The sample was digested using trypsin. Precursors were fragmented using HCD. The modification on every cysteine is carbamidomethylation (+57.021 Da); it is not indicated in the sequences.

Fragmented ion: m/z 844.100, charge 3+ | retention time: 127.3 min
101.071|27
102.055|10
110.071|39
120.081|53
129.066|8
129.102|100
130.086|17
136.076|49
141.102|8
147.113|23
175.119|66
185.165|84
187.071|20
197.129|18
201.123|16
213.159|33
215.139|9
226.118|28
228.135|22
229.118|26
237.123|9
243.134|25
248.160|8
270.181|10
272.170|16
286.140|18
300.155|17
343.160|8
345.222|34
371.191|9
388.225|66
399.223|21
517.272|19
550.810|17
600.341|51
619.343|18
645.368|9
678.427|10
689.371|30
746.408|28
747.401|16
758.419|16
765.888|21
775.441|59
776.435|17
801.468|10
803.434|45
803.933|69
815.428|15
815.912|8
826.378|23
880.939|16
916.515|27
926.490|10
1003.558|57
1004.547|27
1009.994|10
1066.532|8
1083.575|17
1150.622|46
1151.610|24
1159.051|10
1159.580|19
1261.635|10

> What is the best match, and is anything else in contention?
IVGELEQ[Deamidated]MVSEDVPLDHRVHAR (0.90); IVGELEQMVSEDVPLDHRVHAR via the M+1 peak (0.10)
A deamidated peptide is hard to tell from a heavier isotope of the unmodified one.

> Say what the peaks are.
175.12: y1 +R
775.44: y6
388.23: y6^2
1003.56: y8 +LD
550.81: y9^2 +P
600.34: y10^2 +V
765.89: y13^2 +SED
815.43: y14^2 +V
880.94: y15^2 +M
1009.99: y17^2 +EQ[Deamidated]
1066.53: y18^2 +L
1159.58: y20^2 +GE
213.16: b2 +IV
270.18: b3 +G
399.22: b4 +E
758.42: y6-NH3
1083.58: y9-NH3
185.17: a2
286.14: internal-VGE
300.16: internal-GEL
102.06: immonium E
110.07: immonium H

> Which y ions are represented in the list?
y1, y6, y8, y9, y10, y13, y14, y15, y17, y18 and y20.

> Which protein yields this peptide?
Vigilin (HDLBP, Q00341), residues 1120 to 1141.

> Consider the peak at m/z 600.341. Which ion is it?
m/z 600.341 corresponds to y10^2, i.e. the last 10 residues (VPLDHRVHAR), charge 2+.